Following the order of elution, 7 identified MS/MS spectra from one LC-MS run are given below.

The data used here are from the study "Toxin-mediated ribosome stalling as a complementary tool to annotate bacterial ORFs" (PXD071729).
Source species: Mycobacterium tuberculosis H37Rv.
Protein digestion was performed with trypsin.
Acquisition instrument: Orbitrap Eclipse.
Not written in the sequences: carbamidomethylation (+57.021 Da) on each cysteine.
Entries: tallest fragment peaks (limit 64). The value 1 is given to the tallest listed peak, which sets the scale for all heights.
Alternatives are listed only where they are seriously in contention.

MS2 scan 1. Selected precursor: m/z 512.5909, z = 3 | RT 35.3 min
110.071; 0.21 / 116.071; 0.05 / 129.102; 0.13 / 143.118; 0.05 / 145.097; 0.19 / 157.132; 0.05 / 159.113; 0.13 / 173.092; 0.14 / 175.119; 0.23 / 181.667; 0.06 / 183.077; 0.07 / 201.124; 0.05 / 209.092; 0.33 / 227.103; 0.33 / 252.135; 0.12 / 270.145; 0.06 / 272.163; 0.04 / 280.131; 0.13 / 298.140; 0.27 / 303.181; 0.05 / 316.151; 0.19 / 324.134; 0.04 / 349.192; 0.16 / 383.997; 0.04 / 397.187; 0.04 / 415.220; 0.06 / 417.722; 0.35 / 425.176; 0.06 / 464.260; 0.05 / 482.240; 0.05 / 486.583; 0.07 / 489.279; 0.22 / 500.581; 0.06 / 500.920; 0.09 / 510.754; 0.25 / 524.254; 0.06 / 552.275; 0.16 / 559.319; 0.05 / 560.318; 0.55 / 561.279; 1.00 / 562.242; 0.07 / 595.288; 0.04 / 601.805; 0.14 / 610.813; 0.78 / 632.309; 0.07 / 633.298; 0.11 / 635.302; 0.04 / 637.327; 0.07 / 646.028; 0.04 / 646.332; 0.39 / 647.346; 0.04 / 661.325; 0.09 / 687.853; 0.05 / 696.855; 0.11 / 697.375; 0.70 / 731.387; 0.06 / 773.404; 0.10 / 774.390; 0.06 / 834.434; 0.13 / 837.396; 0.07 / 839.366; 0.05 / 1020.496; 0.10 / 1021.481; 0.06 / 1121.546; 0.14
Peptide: [+42.0106]-TTAVTGEHHASVQR (prob. 99%)
Modified residues: acetylation on the N-terminus | Molecular formula: C63H102N22O23
Annotation: 110.071 = imm H, 116.071 = a1, 145.097 = internal TA-CO, 173.092 = internal TA, 175.119 = y1, 201.124 = internal VT, 227.103 = b2-H2O, 272.163 = internal TAV, 298.140 = b3-H2O, 303.181 = y2, 316.151 = b3, 324.134 = internal GEH, 349.192 = y6++, 415.220 = b4, 417.722 = y7++, 482.240 = y8++, 489.279 = y4, 510.754 = y9++, 524.254 = b10++, 552.275 = y10-H2O++, 560.318 = y5, 561.279 = y10++, 601.805 = y11-H2O++, 610.813 = y11++, 637.327 = y12-H2O++, 646.332 = y12++, 687.853 = y13-H2O++, 696.855 = y13++, 697.375 = y6, 834.434 = y7, 1020.496 = y9, 1121.546 = y10

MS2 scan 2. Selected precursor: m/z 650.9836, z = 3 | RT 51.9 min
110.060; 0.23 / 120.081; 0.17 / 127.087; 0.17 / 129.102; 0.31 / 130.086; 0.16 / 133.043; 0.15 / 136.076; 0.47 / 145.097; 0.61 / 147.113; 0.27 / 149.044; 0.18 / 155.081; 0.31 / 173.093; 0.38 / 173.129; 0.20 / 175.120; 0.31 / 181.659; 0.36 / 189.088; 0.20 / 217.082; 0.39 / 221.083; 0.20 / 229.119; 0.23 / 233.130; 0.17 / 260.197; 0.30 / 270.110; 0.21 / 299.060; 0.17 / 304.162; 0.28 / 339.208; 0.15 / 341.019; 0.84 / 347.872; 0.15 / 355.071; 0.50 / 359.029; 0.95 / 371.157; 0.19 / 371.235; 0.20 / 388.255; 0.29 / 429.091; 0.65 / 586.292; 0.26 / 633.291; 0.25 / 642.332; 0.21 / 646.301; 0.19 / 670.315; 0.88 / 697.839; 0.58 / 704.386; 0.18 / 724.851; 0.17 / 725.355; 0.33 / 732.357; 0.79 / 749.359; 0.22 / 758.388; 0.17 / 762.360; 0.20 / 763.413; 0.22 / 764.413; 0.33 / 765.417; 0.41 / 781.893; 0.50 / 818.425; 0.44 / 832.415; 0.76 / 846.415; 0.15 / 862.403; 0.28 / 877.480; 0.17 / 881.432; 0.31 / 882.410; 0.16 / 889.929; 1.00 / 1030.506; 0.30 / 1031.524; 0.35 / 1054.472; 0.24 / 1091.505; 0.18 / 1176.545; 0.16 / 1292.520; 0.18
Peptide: ATDTVNRYPDNGCVQLK (prob. 99%)
Modified residues: only the fixed ones | Molecular formula: C81H131N25O29S
Annotation: 129.102 = y1-H2O, 130.086 = y1-NH3, 133.043 = imm C(cam), 136.076 = imm Y, 145.097 = a2, 147.113 = y1, 155.081 = b2-H2O, 173.093 = b2, 260.197 = y2, 270.110 = b3-H2O, 371.157 = b4-H2O, 371.235 = y3-NH3, 388.255 = y3, 704.386 = y6, 732.357 = y12++, 758.388 = b7, 781.893 = y13++, 818.425 = y7, 832.415 = y14++, 889.929 = y15++, 1030.506 = y9, 1176.545 = y10-NH3

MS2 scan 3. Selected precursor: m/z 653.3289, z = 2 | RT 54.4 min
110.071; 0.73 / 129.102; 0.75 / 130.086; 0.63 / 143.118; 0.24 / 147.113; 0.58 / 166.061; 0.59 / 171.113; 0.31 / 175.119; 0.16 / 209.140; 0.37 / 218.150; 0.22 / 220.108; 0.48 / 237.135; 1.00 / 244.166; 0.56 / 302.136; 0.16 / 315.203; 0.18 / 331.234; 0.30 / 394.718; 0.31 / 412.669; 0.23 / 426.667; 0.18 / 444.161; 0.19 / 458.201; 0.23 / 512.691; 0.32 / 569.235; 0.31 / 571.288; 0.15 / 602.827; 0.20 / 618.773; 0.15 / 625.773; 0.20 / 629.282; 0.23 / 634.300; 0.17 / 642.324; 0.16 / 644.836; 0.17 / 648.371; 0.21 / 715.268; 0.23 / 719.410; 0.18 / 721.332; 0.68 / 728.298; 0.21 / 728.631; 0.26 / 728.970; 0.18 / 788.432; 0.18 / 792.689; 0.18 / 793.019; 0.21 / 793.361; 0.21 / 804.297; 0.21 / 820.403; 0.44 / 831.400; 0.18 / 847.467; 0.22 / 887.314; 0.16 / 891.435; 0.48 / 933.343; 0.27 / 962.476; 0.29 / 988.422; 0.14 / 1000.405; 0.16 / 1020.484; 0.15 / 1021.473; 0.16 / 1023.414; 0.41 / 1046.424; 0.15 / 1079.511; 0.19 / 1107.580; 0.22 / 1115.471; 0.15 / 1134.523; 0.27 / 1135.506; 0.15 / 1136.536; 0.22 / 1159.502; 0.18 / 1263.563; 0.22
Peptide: LATEAVSAMQER (prob. 90%)
Modified residues: none | Molecular formula: C53H92N16O20S
Annotation: 175.119 = y1, 634.300 = y5, 721.332 = y6, 820.403 = y7, 891.435 = y8, 1020.484 = y9
Probably mixed in: VHKECCHGDLLECADDRADLAK, charge 4, m/z 653.80; its peaks: 147.113 = y1, 218.150 = y2, 237.135 = b2, 331.234 = y3, 788.432 = y7, 1134.523 = y10, 1263.563 = y11

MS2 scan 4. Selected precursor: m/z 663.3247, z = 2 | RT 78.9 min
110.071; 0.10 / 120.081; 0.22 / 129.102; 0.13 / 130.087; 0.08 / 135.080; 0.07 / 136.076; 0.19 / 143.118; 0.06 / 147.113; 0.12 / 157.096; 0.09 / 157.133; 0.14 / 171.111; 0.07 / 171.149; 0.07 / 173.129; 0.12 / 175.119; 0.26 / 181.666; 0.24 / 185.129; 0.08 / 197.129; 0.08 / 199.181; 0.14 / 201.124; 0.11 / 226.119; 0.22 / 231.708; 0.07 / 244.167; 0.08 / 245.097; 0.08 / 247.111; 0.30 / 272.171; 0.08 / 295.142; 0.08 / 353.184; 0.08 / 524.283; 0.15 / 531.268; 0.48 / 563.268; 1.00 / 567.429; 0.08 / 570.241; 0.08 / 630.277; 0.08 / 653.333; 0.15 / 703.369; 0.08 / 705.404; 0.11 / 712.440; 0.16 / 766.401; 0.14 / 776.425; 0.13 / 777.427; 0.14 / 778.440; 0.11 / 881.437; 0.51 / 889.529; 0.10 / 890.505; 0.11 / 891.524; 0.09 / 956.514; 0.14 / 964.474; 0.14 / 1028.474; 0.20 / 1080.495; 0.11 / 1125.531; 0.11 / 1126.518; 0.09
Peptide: LSPM[+15.9949]DLESVYR (prob. 99%)
Modified residues: oxidation on M4 | Molecular formula: C57H92N14O20S
Annotation: 136.076 = imm Y, 173.129 = a2, 175.119 = y1, 201.124 = b2, 524.283 = y4, 531.268 = y9-CH4SO++, 563.268 = y9++, 653.333 = y5, 881.437 = y7, 964.474 = y8-CH4SO, 1028.474 = y8, 1125.531 = y9

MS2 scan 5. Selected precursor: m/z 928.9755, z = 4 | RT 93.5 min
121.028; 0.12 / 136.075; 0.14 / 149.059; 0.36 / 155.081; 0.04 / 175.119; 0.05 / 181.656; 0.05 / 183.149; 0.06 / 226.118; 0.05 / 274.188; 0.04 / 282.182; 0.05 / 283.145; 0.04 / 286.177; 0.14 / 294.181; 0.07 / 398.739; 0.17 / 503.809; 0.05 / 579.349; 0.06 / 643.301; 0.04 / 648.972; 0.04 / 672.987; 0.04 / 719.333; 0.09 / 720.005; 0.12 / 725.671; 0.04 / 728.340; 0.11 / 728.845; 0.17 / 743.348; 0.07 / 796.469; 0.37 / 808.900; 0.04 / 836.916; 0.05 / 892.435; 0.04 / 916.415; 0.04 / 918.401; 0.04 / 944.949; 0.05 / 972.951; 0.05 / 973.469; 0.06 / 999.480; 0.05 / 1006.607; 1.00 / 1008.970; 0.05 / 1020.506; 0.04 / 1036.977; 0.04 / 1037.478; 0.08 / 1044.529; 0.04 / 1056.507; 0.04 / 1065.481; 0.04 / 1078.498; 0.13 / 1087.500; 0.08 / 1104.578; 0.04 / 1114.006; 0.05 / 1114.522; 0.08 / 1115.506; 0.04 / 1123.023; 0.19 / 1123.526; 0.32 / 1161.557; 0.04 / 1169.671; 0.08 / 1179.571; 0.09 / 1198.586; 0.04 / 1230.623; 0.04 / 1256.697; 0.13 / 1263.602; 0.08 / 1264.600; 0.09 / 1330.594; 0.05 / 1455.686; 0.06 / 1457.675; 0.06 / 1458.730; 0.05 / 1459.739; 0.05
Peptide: YFEPHELSAGQAKPCATGAGTALVSYPLPQSPIVR (prob. 90%)
Modified residues: only the fixed ones | Molecular formula: C167H258N44O50S
Annotation: 136.075 = imm Y, 175.119 = y1, 226.118 = internal PQ, 274.188 = y2, 283.145 = a2, 286.177 = y5++, 398.739 = y7++, 503.809 = y9++, 648.972 = b18+++, 796.469 = y7, 916.415 = b7, 972.951 = b18++, 999.480 = b19-H2O++, 1006.607 = y9, 1036.977 = b20++, 1037.478 = b20++ isotope, 1078.498 = b21-H2O++, 1087.500 = b21++, 1114.006 = b22-H2O++, 1114.522 = b22-NH3++, 1123.023 = b22++, 1123.526 = b22++ isotope, 1169.671 = y10, 1179.571 = b23++, 1256.697 = y11, 1263.602 = b25-H2O++, 1330.594 = b12, 1458.730 = b13, 1459.739 = b13 isotope

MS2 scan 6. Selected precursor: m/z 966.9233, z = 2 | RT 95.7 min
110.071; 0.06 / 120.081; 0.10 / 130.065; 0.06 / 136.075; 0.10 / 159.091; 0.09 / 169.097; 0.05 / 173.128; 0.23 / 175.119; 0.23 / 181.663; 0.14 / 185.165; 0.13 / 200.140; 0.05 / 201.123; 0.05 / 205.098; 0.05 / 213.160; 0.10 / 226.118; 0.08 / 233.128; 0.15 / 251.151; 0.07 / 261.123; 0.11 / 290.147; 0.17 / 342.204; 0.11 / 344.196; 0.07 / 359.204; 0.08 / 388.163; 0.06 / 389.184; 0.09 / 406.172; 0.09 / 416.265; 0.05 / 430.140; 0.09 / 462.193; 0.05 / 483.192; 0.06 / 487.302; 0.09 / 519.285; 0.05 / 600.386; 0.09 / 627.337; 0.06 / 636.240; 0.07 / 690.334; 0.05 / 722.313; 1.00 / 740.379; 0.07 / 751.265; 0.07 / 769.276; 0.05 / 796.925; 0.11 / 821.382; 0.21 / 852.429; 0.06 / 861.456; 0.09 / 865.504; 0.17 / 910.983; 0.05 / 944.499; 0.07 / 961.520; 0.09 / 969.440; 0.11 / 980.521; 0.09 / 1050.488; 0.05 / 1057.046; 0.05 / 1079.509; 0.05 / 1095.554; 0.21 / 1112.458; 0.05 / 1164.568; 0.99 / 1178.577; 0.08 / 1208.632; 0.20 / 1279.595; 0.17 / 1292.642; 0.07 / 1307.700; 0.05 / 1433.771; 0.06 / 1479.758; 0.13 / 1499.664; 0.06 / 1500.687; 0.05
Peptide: GDGGFGYDPVFVPYGDDR (prob. 90%)
Modified residues: none | Molecular formula: C88H117N21O29
Annotation: 120.081 = imm F, 136.075 = imm Y, 175.119 = y1, 205.098 = internal GF, 233.128 = internal PY-CO, 261.123 = internal PY, 290.147 = y2, 344.196 = internal PVF, 462.193 = y4, 636.240 = b7-H2O, 722.313 = y6, 751.265 = b8-H2O, 769.276 = b8, 821.382 = y7, 1050.488 = y9-NH3, 1112.458 = b11, 1164.568 = y10, 1279.595 = y11, 1499.664 = y13

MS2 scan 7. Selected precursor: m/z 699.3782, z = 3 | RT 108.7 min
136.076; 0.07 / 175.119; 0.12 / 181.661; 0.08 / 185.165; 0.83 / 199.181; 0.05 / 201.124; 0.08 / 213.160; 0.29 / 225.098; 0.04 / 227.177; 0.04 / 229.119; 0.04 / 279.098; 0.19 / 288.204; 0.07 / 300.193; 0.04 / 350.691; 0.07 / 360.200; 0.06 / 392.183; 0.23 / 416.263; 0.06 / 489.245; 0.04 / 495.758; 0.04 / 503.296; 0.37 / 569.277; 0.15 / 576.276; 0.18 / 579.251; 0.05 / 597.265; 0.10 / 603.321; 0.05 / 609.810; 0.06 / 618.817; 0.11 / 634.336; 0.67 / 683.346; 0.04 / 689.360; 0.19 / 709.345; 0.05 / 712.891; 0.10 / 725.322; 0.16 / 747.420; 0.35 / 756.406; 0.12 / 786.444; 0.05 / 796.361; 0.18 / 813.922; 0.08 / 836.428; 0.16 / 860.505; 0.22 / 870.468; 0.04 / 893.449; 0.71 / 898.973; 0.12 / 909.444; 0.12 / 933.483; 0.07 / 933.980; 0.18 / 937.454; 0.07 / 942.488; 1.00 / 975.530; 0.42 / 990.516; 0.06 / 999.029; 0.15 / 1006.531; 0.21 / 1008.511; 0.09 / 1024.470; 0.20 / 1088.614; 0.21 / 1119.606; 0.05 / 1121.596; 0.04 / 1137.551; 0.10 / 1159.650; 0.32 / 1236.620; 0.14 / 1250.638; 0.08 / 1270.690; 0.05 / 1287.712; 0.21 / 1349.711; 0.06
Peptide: VLSGLDSHQAIDLLMSQLR (prob. 99%)
Modified residues: none | Molecular formula: C90H154N26O29S
Annotation: 175.119 = y1, 185.165 = a2, 199.181 = internal LL-CO, 201.124 = internal LS, 213.160 = b2, 225.098 = internal SH, 227.177 = internal LL, 229.119 = internal LD, 288.204 = y2, 300.193 = b3, 416.263 = y3, 495.758 = b10-H2O++, 503.296 = y4, 609.810 = b12-H2O++, 618.817 = b12++, 634.336 = y5, 712.891 = y12++, 747.420 = y6, 756.406 = y13++, 813.922 = y14++, 860.505 = y7, 870.468 = y15++, 898.973 = y16++, 933.483 = y17-H2O++, 933.980 = y17-NH3++, 942.488 = y17++, 975.530 = y8, 999.029 = y18++, 1008.511 = b10, 1088.614 = y9, 1121.596 = b11, 1159.650 = y10, 1236.620 = b12, 1270.690 = y11-NH3, 1287.712 = y11, 1349.711 = b13
Probably mixed in: YDLLGFLSEGAGR, charge 2, m/z 699.36; its peaks: 279.098 = b2, 360.200 = y4, 392.183 = b3, 489.245 = y5, 576.276 = y6, 689.360 = y7, 836.428 = y8, 893.449 = y9, 1006.531 = y10